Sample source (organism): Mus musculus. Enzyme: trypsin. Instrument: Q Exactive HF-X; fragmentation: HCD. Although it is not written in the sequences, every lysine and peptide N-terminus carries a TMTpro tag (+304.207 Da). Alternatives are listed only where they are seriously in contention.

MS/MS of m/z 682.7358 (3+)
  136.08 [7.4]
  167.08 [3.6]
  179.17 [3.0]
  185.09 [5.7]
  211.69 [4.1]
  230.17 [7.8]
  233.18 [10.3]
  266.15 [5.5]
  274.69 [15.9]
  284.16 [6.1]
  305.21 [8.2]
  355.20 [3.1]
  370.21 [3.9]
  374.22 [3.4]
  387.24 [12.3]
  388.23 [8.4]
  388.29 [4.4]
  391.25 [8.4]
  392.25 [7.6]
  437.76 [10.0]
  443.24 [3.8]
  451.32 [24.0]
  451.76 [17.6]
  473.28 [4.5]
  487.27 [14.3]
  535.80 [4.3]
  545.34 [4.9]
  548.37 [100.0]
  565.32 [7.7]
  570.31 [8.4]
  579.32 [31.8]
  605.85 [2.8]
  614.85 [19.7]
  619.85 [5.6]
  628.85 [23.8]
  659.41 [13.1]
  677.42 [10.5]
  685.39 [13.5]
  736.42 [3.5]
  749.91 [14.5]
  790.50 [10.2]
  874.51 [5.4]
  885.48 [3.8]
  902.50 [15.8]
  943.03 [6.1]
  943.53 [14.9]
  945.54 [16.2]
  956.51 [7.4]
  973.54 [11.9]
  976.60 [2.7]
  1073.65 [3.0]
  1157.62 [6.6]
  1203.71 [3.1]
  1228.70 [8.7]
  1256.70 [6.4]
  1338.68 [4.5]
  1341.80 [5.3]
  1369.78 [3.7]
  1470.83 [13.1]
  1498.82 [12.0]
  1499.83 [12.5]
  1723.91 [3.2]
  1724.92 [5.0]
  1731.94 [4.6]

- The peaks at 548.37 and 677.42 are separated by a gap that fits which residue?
  Between the peaks lies a gap of 129.05, matching glutamate (E), for which the residue mass is 129.04.

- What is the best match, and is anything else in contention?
  RTPNEAPSVLEPK (99%)

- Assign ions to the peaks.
  int(PS-H2O) (167.08) | int(PS) (185.09) | int(PSV-H2O) (266.15) | y2^2 (274.69) | int(PSV) (284.16) | cleaved tag (305.21) | int(APSV) (355.20) | b4^2 (387.24) | b5-NH3^2 (443.24) | y1 (451.32) | b5^2 (451.76) | b6^2 (487.27) | b7^2 (535.80) | b2-NH3 (545.34) | y2 (548.37) | b8-H2O^2 (570.31) | b8^2 (579.32) | b9-H2O^2 (619.85) | b9^2 (628.85) | y3-H2O (659.41) | y3 (677.42) | b10^2 (685.39) | b11^2 (749.91) | y4 (790.50) | a5 (874.51) | b5-NH3 (885.48) | b5 (902.50) | a6 (945.54) | b6-NH3 (956.51) | b6 (973.54) | y6 (976.60) | y7 (1073.65) | b8 (1157.62) | a9 (1228.70) | b9 (1256.70) | b10 (1369.78) | a11 (1470.83) | b11 (1498.82) | b11 M+1 (1499.83)

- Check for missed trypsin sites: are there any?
  missed=1; after R1.